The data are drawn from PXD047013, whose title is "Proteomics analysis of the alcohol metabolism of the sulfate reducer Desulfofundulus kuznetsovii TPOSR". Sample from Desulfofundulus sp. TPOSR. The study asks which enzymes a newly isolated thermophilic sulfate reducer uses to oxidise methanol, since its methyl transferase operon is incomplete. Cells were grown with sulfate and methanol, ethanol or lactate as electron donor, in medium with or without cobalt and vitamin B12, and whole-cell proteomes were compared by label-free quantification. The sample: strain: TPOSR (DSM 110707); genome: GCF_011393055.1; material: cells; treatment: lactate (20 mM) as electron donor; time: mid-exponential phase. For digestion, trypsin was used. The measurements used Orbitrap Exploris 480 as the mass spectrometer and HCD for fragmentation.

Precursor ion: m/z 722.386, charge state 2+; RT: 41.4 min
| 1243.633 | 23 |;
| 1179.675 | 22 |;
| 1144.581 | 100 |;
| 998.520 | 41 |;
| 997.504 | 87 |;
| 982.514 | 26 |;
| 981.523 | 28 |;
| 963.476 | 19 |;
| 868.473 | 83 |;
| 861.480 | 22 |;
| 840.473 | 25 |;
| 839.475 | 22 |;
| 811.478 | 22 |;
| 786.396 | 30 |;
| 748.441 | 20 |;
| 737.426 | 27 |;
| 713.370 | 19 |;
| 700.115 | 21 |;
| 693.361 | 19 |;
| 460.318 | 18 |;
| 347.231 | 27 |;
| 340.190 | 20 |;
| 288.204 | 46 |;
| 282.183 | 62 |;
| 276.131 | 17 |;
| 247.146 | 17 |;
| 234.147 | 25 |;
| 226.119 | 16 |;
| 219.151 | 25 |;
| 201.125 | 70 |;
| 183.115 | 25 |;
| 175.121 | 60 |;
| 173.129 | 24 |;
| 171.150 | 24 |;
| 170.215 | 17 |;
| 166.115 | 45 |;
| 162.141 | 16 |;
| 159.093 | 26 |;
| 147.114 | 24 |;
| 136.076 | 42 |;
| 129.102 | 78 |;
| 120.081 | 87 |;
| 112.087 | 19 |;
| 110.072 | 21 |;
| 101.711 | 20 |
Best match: LSVFEMNYLLSK (prob. 0.99)
Modifications: none
Formula: C67H106N14O19S
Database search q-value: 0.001
Observed mass: 1442.757 Da
Cleavage: one end was not made by the enzyme
Order taken from the database: L1-S2, N7-Y8
What each peak is:
147.114 y1
234.147 y2
347.231 y3
460.318 y4
737.426 y6
868.473 y7
997.504 y8
1144.581 y9
1243.633 y10
201.125 b2
129.102 y1-H2O
183.115 b2-H2O
282.183 b3-H2O
173.129 a2
219.151 int. VF-CO
247.146 int. VF
120.081 F immonium
136.076 Y immonium